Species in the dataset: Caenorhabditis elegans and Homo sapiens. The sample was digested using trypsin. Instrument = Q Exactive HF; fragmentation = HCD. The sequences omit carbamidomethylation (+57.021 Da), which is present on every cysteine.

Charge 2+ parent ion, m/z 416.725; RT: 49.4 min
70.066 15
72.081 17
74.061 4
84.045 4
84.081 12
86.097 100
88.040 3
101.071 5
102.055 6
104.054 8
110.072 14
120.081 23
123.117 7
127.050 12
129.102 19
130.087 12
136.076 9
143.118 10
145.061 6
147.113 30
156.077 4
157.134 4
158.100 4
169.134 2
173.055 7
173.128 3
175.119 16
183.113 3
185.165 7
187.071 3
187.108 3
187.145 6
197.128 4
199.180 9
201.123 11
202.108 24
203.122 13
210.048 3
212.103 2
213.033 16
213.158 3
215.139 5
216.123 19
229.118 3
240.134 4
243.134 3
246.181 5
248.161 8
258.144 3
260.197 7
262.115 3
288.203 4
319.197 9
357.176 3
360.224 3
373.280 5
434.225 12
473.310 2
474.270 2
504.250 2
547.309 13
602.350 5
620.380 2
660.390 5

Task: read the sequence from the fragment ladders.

The precursor ion at m/z 416.725 carries charge 2+, so its neutral mass is 831.435 Da.

y ladder as read from the C-terminus, with water plus a proton (19.018) as the base:
y1 147.113: +128.095 = K
y2 248.161: +101.048 = T
y3 319.197: +71.036 = A
y4 434.225: +115.028 = D
y5 547.309: +113.084 = L/I
y6 660.390: +113.081 = L/I
Beyond the last y ion, up to the whole peptide (MH+): 172.05 = tentatively D + G, order unknown

That gives [172.05 Da]LLDATK; these steps do not settle the rest. Mass does not tell L from I, so L stands for either.

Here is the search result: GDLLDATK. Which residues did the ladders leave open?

172.05 Da is GD, whose residues add up to 172.048.
Whole peptide: calculated 831.434 Da, measured 831.435.

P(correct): 99%
Assigned peaks: 86.097 [L/I immonium]; 147.113 [y1]; 129.102 [y1-H2O]; 547.309 [y5]; 84.081 [K-NH3 immonium]; 130.087 [y1-NH3]; 434.225 [y4]; 319.197 [y3]; 248.161 [y2]; 173.055 [b2]; 145.061 [a2]; 660.390 [y6]; 74.061 [T immonium]; 258.144 [a3]; 88.040 [D immonium]